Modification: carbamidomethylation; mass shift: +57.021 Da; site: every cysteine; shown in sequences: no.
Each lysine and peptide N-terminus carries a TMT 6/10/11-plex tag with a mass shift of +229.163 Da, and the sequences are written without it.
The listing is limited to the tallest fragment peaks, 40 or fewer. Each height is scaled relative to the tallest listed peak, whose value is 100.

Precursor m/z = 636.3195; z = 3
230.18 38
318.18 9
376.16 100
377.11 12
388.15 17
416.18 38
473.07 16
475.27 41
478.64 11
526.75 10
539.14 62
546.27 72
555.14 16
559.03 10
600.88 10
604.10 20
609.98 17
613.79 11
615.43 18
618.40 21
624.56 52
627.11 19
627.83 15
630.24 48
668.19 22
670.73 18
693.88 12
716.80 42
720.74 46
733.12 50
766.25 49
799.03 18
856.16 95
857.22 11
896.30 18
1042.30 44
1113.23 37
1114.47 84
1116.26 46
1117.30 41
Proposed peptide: not identified

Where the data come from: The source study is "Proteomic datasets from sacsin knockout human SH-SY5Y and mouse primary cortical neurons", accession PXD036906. The sample is from Mus musculus. The peptides result from digestion with trypsin. Fragmentation = CID. Fragment tolerance: 0.5 m/z.